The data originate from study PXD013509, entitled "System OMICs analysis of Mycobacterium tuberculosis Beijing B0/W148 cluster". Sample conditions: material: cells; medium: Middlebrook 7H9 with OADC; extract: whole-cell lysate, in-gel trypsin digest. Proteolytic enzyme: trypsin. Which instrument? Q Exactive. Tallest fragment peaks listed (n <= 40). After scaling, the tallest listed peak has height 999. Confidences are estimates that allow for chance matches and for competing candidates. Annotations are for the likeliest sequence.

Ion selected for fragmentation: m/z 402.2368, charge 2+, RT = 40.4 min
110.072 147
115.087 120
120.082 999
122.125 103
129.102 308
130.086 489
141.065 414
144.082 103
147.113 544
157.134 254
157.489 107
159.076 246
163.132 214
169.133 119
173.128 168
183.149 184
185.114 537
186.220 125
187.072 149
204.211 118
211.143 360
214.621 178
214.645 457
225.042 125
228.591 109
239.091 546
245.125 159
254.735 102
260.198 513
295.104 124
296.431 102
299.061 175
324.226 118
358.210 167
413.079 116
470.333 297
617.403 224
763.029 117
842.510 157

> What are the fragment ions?
y_1 +K 147.113
y_2 +L 260.198
y_4 +PI 470.333
y_5 +F 617.403
b_2 +AD 187.072
y_1-H2O 129.102
y_1-NH3 130.086
y_6-NH3 2+ 358.210
a_2 159.076
internal PIL 324.226
imm F 120.082

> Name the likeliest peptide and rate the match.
{"ADFPILK": "99%"}

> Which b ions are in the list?
b2.

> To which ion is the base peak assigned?
At m/z 120.082 the ion is imm F, which denotes the immonium ion of phenylalanine.

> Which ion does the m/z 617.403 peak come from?
m/z 617.403 is identified as y_5, representing the last 5 residues (FPILK), charge 1+.